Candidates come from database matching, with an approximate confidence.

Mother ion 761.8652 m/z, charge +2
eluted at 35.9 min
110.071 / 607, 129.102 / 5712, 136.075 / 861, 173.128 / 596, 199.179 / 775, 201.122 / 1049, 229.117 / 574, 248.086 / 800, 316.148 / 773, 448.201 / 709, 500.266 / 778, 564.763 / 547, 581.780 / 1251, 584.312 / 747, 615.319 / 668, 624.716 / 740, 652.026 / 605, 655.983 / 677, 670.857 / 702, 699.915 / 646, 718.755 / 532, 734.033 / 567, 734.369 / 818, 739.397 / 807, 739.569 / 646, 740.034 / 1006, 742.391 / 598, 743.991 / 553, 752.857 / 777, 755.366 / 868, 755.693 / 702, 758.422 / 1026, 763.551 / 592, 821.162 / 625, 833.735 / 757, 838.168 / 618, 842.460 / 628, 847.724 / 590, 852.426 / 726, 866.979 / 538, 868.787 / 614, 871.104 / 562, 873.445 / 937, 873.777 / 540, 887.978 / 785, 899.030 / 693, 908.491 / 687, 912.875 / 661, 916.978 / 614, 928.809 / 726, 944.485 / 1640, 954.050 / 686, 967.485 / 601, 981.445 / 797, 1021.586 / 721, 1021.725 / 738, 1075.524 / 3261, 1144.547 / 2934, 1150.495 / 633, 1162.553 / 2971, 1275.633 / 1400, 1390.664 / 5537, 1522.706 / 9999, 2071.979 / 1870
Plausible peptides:
1) KIMKGEADAMSLDGG (0.99)
Chemical formula: C62H107N17O23S2
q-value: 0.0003
Protein: Serotransferrin (TF, Q29443)
Species: Bos taurus
Precursor neutral mass: 1521.716 Da
Peak annotations:
- 248.09: y3
- 316.15: internal SLD
- 448.20: y5
- 581.78: b11^2+
- 752.86: prec-18^2+
- 758.42: b7
- 873.45: b8
- 944.49: b9
- 1075.52: b10
- 1144.55: b11-18
- 1150.50: y12
- 1162.55: b11
- 1275.63: b12
- 1390.66: b13
- 1522.71: prec

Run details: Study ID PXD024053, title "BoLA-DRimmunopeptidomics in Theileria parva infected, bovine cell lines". Sampled organism(s): Bos taurus. Note that the peptides were measured with no protease digestion.